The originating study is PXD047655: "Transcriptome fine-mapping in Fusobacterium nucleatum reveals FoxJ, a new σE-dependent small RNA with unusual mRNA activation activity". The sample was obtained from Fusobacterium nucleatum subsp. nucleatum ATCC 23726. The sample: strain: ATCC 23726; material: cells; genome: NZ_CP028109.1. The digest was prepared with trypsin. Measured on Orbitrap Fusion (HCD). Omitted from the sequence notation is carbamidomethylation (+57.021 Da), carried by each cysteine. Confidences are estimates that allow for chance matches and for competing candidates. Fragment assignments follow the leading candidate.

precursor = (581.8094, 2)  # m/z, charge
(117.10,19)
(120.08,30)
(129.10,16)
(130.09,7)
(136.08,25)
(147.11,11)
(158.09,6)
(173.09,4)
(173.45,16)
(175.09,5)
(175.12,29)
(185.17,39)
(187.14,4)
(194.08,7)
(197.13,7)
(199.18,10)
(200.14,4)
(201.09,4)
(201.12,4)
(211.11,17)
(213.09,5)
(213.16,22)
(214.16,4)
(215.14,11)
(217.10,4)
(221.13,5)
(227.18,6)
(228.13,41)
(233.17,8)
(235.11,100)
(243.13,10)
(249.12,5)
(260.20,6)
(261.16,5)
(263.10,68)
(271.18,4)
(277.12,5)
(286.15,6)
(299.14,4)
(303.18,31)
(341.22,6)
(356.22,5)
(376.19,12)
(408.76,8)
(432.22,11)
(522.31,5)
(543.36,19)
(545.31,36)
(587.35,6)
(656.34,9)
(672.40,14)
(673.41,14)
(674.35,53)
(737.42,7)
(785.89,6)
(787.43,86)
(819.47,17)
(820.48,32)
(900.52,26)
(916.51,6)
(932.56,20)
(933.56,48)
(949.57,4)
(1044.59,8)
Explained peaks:
mz,ion
175.12,y1
303.18,y2
432.22,y3
545.31,y4
674.35,y5
787.43,y6
900.52,y7
263.10,b2
376.19,b3
158.09,y1-NH3
286.15,y2-NH3
656.34,y5-H2O
235.11,a2
199.18,internal IL-CO
215.14,internal LE-CO
227.18,internal IL
233.17,internal FI-CO
243.13,internal LE
261.16,internal FI
356.22,internal ILE
120.08,Imm-F
Top candidate: DFILEIEQR
Chance of being right: 99%
Runners-up: none
Modified residues: none
Molecular formula: C52H83N13O17
Calculated mass: 1161.6030 Da
Explained intensity: 52%
Bond coverage: 7 of 8
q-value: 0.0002
Protein: DNA mismatch repair protein MutS (mutS, Q8RFK2)
Species: Fusobacterium nucleatum
Stretches of unproven order: D1-F2